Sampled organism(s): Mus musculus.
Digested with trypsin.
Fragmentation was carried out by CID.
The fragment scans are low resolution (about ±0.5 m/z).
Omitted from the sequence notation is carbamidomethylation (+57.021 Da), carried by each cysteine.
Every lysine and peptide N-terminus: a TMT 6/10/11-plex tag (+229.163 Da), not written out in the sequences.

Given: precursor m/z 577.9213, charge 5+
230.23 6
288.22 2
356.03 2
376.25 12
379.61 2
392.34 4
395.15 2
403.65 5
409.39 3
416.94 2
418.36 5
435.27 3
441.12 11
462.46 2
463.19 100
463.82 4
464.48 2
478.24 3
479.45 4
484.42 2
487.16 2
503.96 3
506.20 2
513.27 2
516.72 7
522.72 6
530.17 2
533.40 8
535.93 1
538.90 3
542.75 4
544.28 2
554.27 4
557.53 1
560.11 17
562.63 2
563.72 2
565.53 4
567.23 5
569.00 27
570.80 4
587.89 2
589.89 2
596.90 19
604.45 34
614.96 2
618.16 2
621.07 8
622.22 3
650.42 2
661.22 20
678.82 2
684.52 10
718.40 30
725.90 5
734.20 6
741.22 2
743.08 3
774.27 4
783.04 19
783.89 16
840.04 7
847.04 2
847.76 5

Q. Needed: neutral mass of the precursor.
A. By the relation M = (m/z − 1.00728) × 5, M is 2884.570 Da.

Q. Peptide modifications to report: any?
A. No modifications to list.

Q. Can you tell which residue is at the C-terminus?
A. R, that is, arginine.

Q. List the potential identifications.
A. EFDLTKEEDLAALRHEIELR
Confidence: secure

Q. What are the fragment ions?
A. y11+++ at 441.12; a2 at 478.24; y9++ at 569.00; b6++ at 596.90; y10++ at 604.45; y11++ or b7++ at 661.22; y15+++ at 684.52; y12++ or y16+++ at 718.40; y13++ at 783.04; b10++ at 840.04

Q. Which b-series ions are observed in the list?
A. b6 and b10.

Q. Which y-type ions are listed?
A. y9, y10, y11, y13 and y15.